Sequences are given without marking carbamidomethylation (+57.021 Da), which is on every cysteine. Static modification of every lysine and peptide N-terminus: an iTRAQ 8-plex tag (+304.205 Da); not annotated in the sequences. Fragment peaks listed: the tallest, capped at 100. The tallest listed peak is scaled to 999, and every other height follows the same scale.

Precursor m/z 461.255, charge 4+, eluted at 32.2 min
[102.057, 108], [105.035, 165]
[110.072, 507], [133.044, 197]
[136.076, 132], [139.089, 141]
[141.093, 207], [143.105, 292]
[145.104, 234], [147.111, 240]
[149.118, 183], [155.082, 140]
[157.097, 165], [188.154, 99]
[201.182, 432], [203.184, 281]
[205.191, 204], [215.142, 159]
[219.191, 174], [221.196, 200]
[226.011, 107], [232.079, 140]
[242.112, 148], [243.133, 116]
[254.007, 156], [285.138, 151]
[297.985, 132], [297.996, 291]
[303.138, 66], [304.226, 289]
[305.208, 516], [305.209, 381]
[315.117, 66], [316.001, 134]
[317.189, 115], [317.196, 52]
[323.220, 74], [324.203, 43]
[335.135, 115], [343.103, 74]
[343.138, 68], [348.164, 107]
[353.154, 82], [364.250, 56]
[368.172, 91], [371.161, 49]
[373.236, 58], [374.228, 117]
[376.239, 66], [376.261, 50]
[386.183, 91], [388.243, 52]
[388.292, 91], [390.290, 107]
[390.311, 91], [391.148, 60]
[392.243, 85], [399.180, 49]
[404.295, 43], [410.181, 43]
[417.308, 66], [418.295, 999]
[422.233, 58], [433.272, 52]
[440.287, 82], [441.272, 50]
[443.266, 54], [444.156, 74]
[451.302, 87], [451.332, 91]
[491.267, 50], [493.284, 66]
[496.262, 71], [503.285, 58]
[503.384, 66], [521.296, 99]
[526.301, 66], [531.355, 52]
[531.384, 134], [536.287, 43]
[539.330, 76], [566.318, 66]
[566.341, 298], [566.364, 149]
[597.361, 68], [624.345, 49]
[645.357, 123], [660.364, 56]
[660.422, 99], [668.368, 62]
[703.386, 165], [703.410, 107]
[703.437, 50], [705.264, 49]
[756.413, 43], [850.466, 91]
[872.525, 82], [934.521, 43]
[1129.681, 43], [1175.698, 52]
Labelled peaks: 566.341 y2, 703.410 y3, 850.466 y4, 418.295 b1, 531.384 b2, 660.422 b3, 503.384 a2, 110.072 imm(H), 133.044 imm(C(cam)), 305.209 tag ion
Best candidate: LLEACTFHKD - high
Mods: only the fixed ones | Elemental formula: C68[13C]14H132N20[15N]2O23S | Organism: Felis catus | Neutral mass: 1840.991 Da

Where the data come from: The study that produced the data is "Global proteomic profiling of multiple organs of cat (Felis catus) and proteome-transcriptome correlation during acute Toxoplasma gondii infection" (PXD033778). Origin (species): Felis catus. Sample conditions: time: 7 days post-infection. Protein digestion was performed with trypsin. Which instrument? TripleTOF 5600.